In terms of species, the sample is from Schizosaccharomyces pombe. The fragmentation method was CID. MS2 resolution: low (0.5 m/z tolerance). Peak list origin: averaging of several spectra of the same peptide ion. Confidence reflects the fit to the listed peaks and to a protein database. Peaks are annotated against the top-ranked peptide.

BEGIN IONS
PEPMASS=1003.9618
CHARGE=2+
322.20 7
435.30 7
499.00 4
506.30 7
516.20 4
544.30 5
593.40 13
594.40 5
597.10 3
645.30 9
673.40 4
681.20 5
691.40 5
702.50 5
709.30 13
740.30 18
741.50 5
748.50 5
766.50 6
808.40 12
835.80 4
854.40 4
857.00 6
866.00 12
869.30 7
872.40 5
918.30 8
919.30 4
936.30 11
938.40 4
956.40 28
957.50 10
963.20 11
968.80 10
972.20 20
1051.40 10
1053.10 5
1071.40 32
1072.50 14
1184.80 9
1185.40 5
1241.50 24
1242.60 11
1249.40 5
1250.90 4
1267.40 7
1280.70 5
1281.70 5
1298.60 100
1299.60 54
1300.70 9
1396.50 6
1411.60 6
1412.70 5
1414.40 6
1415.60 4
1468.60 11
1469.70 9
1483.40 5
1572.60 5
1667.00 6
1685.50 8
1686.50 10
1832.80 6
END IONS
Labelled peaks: 322.20 y2 +FR | 435.30 y3 +I | 506.30 y4 +A | 593.40 y5 +S | 740.30 y6 +F | 869.30 y7 +E | 956.40 y8 +S | 1071.40 y9 +D | 1241.50 y11 +GL | 1298.60 y12 +G | 1411.60 y13 +I | 1468.60 y14 +G | 808.40 y15²⁺ +M[+15.9949] | 866.00 y16²⁺ +D | 709.30 b6 | 936.30 b9 +GGL | 1051.40 b10 +D | 1267.40 b12 +SE | 1414.40 b13 +F | 1572.60 b15 +SA | 1832.80 b17 +IF | 938.40 y8-H2O | 1280.70 y12-H2O | 918.30 b9-H2O | 1249.40 b12-H2O | 1396.50 b13-H2O | 1483.40 b14-H2O | 681.20 a6 | 594.40 y5 isotope | 919.30 b9-H2O isotope | 957.50 y8 isotope | 1072.50 y9 isotope | 1242.60 y11 isotope | 1281.70 y12-H2O isotope | 1299.60 y12 isotope | 1412.70 y13 isotope | 1415.60 b13 isotope | 1469.70 y14 isotope
Assignment: FEDM[+15.9949]GIGGLDSEFSAIFR (confidence 99%)
Modifications: oxidation on M4; Molecular formula: C89H131N21O30S; Theoretical neutral mass: 2005.9091 Da; Explained intensity: 75%; Protein: Vesicular-fusion protein sec18 (sec18, Q9P7Q4); Species: Schizosaccharomyces pombe; Stretches of unproven order: F1-E2, G8-L9